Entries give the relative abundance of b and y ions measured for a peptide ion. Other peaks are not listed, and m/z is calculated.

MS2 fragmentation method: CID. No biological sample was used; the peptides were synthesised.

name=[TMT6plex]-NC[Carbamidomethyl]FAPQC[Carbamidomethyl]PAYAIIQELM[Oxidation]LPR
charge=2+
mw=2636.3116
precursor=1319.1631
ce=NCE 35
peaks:
722.349 (100) (b4)
1915.977 (60) (y16)
651.312 (40) (b3)
1107.491 (27) (b7)
1530.835 (27) (y13)
947.461 (20) (b6)
504.244 (13) (b2)
1015.560 (13) (y8)
1199.682 (13) (y10)
1275.581 (13) (b9)
1438.645 (13) (b10)
1509.682 (13) (b11)
1622.766 (13) (b12)
1735.850 (13) (b13)
902.476 (7) (y7)
1128.645 (7) (y9)
1690.865 (7) (y14)
1987.014 (7) (y17)
1992.951 (7) (b15)

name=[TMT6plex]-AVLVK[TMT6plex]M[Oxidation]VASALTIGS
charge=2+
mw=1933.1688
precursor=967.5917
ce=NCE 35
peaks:
830.018 (100) (b12^2+)
779.494 (91) (b11^2+)
915.070 (69) (b14^2+)
722.952 (40) (b10^2+)
687.433 (13) (b9^2+)
612.428 (12) (b4)
643.917 (10) (b8^2+)
608.399 (6) (b7^2+)
1286.827 (6) (b8)
513.360 (4) (b3)
886.560 (4) (b13^2+)
1215.790 (4) (b7)
400.276 (3) (b2)
1322.755 (3) (y11)
1373.859 (3) (b9)
1444.896 (3) (b10)
1557.980 (3) (b11)
301.207 (1) (b1)
1116.722 (1) (b6)
1421.823 (1) (y12)
1534.908 (1) (y13)

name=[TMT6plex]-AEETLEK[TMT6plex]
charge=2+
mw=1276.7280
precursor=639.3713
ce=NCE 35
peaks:
376.276 (100) (y1)
618.402 (88) (y3)
719.450 (74) (y4)
902.467 (74) (b6)
559.292 (73) (b3)
430.250 (56) (b2)
848.493 (56) (y5)
505.318 (51) (y2)
977.535 (40) (y6)
660.340 (39) (b4)
773.424 (39) (b5)
301.207 (30) (b1)
489.271 (4) (y6^2+)
360.229 (1) (y4^2+)
424.750 (1) (y5^2+)

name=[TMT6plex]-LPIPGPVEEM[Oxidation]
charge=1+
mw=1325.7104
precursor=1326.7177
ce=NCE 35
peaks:
774.334 (100) (y7)
984.471 (48) (y9)
1161.672 (40) (b9)
553.391 (39) (b3)
1032.629 (18) (b8)
903.586 (10) (b7)
707.465 (7) (b5)
620.260 (5) (y5)
440.307 (3) (b2)
650.444 (1) (b4)
677.281 (1) (y6)
887.418 (1) (y8)

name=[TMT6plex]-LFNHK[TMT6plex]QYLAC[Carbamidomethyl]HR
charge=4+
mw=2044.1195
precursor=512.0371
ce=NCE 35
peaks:
410.200 (100) (y6^2+)
463.940 (70) (b7^3+)
366.899 (51) (b5^3+)
543.246 (39) (y4)
652.858 (37) (y8^2+)
549.845 (35) (b5^2+)
604.366 (34) (b3)
656.330 (31) (y5)
501.634 (25) (b8^3+)
371.216 (24) (b4^2+)
624.343 (22) (b11^3+)
819.393 (21) (y6)
490.323 (17) (b2)
472.209 (14) (y3)
947.452 (14) (y7)
481.261 (13) (y9^3+)
613.874 (9) (b6^2+)
175.119 (6) (y1)
525.313 (6) (b9^3+)
867.482 (6) (b10^2+)
474.229 (5) (y7^2+)
578.657 (5) (b10^3+)
695.406 (5) (b7^2+)
343.254 (4) (b1)
435.575 (4) (y8^3+)
751.948 (4) (b8^2+)
312.178 (3) (y2)
328.668 (3) (y5^2+)
519.275 (3) (y10^3+)
721.388 (3) (y9^2+)
787.466 (3) (b9^2+)
568.298 (2) (y11^3+)
741.424 (2) (b4)
272.126 (1) (y4^2+)

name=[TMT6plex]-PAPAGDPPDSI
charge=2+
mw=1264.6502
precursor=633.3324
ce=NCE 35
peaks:
738.398 (100) (b6)
528.266 (83) (y5)
398.260 (35) (b2)
868.405 (31) (y9)
566.350 (17) (b4)
700.315 (15) (y7)
623.371 (8) (b5)
1047.531 (5) (b9)
835.451 (4) (b7)
431.214 (2) (y4)
643.293 (2) (y6)
219.134 (1) (y2)

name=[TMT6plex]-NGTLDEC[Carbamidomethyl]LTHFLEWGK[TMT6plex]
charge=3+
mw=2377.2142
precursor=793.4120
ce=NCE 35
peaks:
880.430 (100) (b13^2+)
759.366 (79) (b11^2+)
861.503 (79) (y5)
619.377 (74) (y3)
685.832 (65) (b10^2+)
748.419 (62) (y4)
730.393 (59) (b5)
815.908 (56) (b12^2+)
1008.572 (50) (y6)
433.297 (41) (y2)
989.501 (35) (y14^2+)
1233.598 (29) (b9)
760.400 (26) (y10^2+)
376.276 (24) (y1)
573.319 (24) (y7^2+)
973.469 (24) (b14^2+)
824.921 (21) (y11^2+)
1132.551 (21) (b8)
859.436 (18) (b6)
615.366 (12) (b4)
1019.467 (12) (b7)
1145.630 (12) (y7)
1001.980 (9) (b15^2+)
502.282 (6) (b3)
680.385 (6) (y9^2+)
882.435 (6) (y12^2+)
623.843 (3) (y8^2+)
1018.011 (3) (y15^2+)
1246.678 (3) (y8)

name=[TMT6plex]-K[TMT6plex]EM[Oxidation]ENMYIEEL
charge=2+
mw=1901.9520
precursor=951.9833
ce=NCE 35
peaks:
886.436 (100) (b10^2+)
821.915 (80) (b9^2+)
700.851 (64) (b7^2+)
757.393 (39) (b8^2+)
619.320 (18) (b6^2+)
911.418 (18) (y7)
587.428 (16) (b1)
553.799 (7) (b5^2+)
716.471 (7) (b2)
863.506 (5) (b3)
992.549 (5) (b4)
1237.632 (5) (b6)
1400.695 (5) (b7)
1513.780 (5) (b8)
1106.592 (2) (b5)

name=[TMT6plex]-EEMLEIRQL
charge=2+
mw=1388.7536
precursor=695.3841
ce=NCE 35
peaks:
861.423 (100) (b5)
529.346 (90) (y4)
565.807 (56) (b7^2+)
629.837 (19) (b8^2+)
732.380 (19) (b4)
902.513 (16) (y7)
488.255 (15) (b2)
974.507 (14) (b6)
619.296 (13) (b3)
1031.555 (12) (y8)
416.262 (10) (y3)
359.213 (9) (b1)
658.388 (6) (y5)
771.472 (6) (y6)
1130.608 (1) (b7)

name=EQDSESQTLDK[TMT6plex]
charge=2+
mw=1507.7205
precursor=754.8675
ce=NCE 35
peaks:
491.303 (100) (y2)
705.434 (68) (y4)
376.276 (50) (y1)
920.525 (50) (y6)
604.387 (46) (y3)
1018.432 (20) (b9)
690.346 (17) (y10^2+)
1133.459 (16) (b10)
833.493 (14) (y5)
1049.568 (12) (y7)
589.210 (11) (b5)
804.301 (11) (b7)
676.242 (9) (b6)
905.348 (8) (b8)
1136.600 (8) (y8)
525.287 (6) (y7^2+)
568.803 (6) (y8^2+)
1251.627 (6) (y9)
626.317 (5) (y9^2+)
460.167 (4) (b4)
373.135 (2) (b3)
417.250 (2) (y5^2+)

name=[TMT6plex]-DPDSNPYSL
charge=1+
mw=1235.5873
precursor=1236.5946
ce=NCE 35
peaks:
758.352 (100) (b5)
557.277 (71) (b3)
892.405 (64) (y8)
1018.468 (44) (b7)
1105.500 (41) (b8)
644.309 (12) (b4)
855.405 (11) (b6)
479.250 (6) (y4)
345.197 (5) (b1)
593.293 (2) (y5)
442.250 (1) (b2)